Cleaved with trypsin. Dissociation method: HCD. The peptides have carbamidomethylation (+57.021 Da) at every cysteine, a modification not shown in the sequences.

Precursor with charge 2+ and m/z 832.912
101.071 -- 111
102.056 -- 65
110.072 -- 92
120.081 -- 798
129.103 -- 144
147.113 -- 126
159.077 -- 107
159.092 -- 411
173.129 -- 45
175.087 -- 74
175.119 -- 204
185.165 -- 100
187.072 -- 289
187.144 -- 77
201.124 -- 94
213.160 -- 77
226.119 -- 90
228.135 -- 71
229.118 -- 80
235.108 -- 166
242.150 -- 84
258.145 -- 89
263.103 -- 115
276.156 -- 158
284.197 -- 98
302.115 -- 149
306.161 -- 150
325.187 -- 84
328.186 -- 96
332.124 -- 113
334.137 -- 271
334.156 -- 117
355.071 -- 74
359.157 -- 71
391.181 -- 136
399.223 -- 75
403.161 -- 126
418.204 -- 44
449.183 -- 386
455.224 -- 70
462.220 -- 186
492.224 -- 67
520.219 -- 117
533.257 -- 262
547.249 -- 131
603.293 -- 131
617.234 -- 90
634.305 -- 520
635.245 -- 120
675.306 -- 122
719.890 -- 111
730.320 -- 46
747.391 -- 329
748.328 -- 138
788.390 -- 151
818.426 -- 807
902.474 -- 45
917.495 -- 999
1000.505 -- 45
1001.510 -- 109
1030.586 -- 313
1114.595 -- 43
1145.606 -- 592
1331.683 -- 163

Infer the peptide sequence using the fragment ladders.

The precursor has m/z 832.912 and charge 2+, which gives a neutral mass of 1663.809 Da.

Starting from water plus a proton (19.018), the y series reads from the C-terminus:
y1 147.113: +128.095 = K
y2 276.156: +129.043 = E
y3 391.181: +115.025 = D
y4 462.220: +71.039 = A
y5 533.257: +71.037 = A
y6 634.305: +101.048 = T
y7 747.391: +113.086 = L/I
y8 818.426: +71.035 = A
y9 917.495: +99.069 = V
y10 1030.586: +113.091 = L/I
y11 1145.606: +115.020 = D
y12 1331.683: +186.077 = W
Gap between the last y ion and the whole peptide (MH+): 333.13 = a gap consistent with F + W, or M(+15.99) + W

Here is the b series, read from the N-terminus and starting from a proton (1.007):
b? 187.072: +186.065 = a gap consistent with W, or A + D, or E + G
b? 334.137: +147.065 = F
b? 520.219: +186.082 = W
b? 635.245: +115.026 = D
b? 748.328: +113.083 = L/I

Putting the steps together: {186.065}FWDLVALTAADEK. This is not a full sequence. Leu and Ile weigh the same, so both are written L.

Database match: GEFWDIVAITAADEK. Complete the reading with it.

- GE: calculated 186.064, observed 186.065
Whole peptide: calculated 1663.809 Da, measured 1663.809.

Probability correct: 99%
Ions assigned: immonium E 102.056 | immonium F 120.081 | y1-H2O+ 129.103 | y1+ 147.113 | a2+ 159.077 | immonium W 159.092 | internal IV-CO 185.165 | b2+ 187.072 | internal DI-CO 201.124 | internal IV 213.160 | internal DI 229.118 | y2-H2O+ 258.145 | y2+ 276.156 | internal IVA 284.197 | internal WD 302.115 | internal FW-CO 306.161 | internal DIV 328.186 | b3+ 334.137 | internal FW 334.156 | internal TAAD 359.157 | y3+ 391.181 | internal DIVA 399.223 | internal FWD 449.183 | y4+ 462.220 | a4+ 492.224 | b4+ 520.219 | y5+ 533.257 | b5-H2O+ 617.234 | y6+ 634.305 | b5+ 635.245 | b6-H2O+ 730.320 | y7+ 747.391 | b6+ 748.328 | y8+ 818.426 | y9+ 917.495 | y10+ 1030.586 | y11+ 1145.606 | y12+ 1331.683